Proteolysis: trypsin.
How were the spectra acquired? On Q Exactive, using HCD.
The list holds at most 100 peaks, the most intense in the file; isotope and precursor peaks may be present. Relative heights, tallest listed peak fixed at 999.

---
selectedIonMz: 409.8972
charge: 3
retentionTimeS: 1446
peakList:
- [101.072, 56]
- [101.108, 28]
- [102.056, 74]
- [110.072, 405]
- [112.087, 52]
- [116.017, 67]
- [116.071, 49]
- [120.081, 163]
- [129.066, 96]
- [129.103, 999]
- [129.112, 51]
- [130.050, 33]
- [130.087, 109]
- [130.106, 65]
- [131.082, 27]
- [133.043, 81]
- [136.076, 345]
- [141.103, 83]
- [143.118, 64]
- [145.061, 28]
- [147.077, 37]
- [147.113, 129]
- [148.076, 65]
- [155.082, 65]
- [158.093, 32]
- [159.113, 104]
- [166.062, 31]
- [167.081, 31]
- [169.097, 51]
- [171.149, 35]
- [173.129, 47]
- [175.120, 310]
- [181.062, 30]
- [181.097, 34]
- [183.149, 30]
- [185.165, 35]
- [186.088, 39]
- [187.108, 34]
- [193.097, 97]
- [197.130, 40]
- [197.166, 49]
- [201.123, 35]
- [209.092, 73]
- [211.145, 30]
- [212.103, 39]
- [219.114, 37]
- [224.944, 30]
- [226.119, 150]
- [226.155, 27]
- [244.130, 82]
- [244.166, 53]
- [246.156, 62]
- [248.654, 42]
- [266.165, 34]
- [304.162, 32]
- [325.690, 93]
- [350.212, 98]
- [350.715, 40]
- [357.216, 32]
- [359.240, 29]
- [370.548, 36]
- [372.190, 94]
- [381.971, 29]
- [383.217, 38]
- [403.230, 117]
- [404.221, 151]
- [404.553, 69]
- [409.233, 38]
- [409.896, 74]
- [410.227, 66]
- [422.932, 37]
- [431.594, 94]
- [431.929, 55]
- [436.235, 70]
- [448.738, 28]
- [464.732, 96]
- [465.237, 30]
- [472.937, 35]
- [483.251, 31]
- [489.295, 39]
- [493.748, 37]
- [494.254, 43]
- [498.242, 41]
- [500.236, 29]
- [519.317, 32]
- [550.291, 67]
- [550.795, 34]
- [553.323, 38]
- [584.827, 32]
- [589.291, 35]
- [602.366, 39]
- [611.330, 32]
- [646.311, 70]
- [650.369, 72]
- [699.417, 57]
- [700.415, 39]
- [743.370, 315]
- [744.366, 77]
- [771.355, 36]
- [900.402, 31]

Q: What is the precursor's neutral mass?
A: 1226.670 Da [(m/z − 1.00728) × 3].

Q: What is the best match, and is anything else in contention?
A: {"KIDKPGADLDR": "99%"}

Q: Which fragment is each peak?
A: 101.108 a1, 112.087 immonium R-NH3, 129.112 immonium R, 158.093 y1-NH3, 175.120 y1, 357.216 b3, 372.190 y7 2+, 403.230 y3, 404.221 precursor-NH3 3+, 404.553 precursor-NH3 3+ iso1, 409.896 precursor 3+, 410.227 precursor 3+ iso1, 436.235 y8 2+, 493.748 y9 2+, 494.254 y9 2+ iso1, 550.291 y10 2+, 550.795 y10 2+ iso1, 589.291 y5, 646.311 y6, 743.370 y7

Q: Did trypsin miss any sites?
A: The peptide has 1, after K1.

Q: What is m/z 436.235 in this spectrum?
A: The ion at m/z 436.235 is y8 2+, corresponding to the last 8 residues (KPGADLDR), charge 2+.

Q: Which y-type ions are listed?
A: y1, y3, y5, y6, y7, y8, y9 and y10.

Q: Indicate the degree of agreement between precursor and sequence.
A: Referenced to the computed m/z of 409.8946, the error is +6.4 ppm.